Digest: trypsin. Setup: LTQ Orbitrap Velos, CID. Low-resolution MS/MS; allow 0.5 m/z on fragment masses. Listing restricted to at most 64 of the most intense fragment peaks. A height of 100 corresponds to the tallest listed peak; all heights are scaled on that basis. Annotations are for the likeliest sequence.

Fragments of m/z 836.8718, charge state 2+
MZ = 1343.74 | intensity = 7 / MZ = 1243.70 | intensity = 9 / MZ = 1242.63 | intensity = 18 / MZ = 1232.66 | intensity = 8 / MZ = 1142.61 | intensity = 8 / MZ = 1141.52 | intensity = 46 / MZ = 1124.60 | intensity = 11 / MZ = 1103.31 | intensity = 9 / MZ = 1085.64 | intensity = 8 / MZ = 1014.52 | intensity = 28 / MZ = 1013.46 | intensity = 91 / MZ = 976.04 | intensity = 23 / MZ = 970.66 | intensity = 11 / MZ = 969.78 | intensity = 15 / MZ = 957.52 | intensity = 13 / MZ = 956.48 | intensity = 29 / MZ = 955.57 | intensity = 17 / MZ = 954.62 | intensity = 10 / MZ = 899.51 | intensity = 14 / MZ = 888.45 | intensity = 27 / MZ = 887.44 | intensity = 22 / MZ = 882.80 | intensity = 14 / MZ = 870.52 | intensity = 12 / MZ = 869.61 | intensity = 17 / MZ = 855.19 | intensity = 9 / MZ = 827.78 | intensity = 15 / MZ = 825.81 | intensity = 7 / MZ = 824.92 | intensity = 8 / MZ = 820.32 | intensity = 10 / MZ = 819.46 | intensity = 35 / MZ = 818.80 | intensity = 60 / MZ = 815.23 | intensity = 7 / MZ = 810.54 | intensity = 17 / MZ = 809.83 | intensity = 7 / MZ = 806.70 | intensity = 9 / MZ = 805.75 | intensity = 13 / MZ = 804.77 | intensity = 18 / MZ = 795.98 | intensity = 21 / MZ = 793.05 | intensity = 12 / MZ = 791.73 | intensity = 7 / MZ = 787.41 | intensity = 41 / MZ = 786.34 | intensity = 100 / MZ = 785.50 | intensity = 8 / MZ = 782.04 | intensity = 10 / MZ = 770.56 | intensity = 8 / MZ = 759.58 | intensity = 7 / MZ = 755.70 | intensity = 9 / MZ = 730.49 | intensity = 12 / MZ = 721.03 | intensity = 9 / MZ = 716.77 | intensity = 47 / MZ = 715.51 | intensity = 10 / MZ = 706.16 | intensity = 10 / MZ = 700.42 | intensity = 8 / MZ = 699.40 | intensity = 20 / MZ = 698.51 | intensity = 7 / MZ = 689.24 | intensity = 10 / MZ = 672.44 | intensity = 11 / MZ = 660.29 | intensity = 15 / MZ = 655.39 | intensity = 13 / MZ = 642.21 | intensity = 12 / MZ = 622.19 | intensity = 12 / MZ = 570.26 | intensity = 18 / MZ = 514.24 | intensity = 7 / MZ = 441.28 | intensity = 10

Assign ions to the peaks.
441.28  y3
514.24  b5-H2O
570.26  y4
642.21  b6-H2O
660.29  b6
672.44  y12^2
699.40  y5
786.34  y6
787.41  y6+i
827.78  precursor-H2O^2
887.44  b9
899.51  y7
956.48  y8
957.52  y8+i
1013.46  y9
1014.52  y9+i
1085.64  b11-H2O
1141.52  y10
1142.61  y10+i
1232.66  b12
1242.63  y11
1243.70  y11+i
1343.74  y12

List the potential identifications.
VDDTTQGGISEEFM(ox)K
Reliability: 99%
Alternatives: n/a

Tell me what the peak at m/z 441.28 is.
m/z: 441.28 | Ion: y3 | Description: the last 3 residues (FMK), charge 1+

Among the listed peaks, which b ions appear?
b6, b9 and b12.